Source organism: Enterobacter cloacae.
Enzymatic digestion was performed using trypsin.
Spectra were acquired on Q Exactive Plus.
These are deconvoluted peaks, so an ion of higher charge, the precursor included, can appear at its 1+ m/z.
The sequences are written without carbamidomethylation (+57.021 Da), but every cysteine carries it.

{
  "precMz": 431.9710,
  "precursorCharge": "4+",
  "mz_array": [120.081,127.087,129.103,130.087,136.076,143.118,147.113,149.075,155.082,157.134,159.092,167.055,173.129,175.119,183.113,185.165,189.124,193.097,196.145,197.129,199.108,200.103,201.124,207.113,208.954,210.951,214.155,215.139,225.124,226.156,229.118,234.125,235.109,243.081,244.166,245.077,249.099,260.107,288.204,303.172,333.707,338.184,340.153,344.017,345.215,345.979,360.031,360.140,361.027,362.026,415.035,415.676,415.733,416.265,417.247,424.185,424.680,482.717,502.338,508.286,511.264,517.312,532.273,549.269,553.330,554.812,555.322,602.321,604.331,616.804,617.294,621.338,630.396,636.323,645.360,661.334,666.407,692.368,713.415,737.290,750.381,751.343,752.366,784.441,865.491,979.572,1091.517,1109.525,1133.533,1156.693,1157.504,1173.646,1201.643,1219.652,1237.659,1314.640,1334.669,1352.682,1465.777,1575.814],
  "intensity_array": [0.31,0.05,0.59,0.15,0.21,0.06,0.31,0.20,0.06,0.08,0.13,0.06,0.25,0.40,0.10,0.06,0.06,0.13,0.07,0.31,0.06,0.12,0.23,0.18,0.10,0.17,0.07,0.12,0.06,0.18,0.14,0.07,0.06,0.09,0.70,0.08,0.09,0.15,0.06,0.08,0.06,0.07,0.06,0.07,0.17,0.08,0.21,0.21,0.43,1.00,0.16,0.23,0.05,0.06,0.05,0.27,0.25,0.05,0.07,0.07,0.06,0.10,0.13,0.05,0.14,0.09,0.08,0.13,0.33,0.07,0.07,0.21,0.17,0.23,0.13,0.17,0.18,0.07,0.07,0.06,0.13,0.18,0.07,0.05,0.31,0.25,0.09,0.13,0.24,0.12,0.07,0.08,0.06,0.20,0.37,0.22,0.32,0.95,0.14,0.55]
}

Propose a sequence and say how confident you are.
1) MQLDEELRHEVTPK (near certain, 99%)

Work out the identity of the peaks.
129.103 (y1-H2O) | 130.087 (y1-NH3) | 147.113 (y1) | 226.156 (y2-H2O) | 243.081 (b2-NH3) | 244.166 (y2) | 260.107 (b2) | 345.215 (y3) | 554.812 (y9++) | 692.368 (y6-H2O) | 979.572 (y8) | 1219.652 (y10-H2O) | 1237.659 (y10) | 1334.669 (y11-H2O) | 1352.682 (y11) | 1465.777 (y12) | 1575.814 (y13-H2O)

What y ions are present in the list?
y1, y2, y3, y8, y9, y10, y11 and y12.

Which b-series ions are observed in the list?
b2.

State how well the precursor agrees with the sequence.
m/z (calc) = 431.9714; error = -0.8 ppm.

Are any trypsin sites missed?
The missed-cleavage count is 1, with no cut after R8.